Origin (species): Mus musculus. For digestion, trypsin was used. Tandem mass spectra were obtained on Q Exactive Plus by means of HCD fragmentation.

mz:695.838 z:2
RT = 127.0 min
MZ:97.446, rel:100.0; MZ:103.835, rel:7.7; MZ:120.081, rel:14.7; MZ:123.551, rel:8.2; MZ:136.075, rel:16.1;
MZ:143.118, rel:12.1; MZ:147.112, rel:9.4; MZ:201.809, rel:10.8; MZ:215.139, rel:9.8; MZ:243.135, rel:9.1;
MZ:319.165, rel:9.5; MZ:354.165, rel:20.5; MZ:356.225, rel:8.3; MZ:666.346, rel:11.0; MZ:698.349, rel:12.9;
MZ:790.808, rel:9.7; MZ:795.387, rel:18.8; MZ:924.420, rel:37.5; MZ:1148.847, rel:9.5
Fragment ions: 147.11 [y(1) +K], 666.35 [y(5)], 795.39 [y(6) +E], 924.42 [y(7) +E], 354.17 [b(3) +[-17.0265]-QEL], 136.08 [Y immonium]
Best match: [-17.0265]-QELLEEYEQVK
Probability correct: 0.99
Elemental formula: C62H95N13O23
Monoisotopic mass: 1389.6664 Da
Intensity explained: 34%
Source protein: Katanin p60 ATPase-containing subunit A-like 1 (Katnal1, Q8K0T4)
Protein positions: 57-67
Order not shown by the fragments: Q1-L3, Y7-V10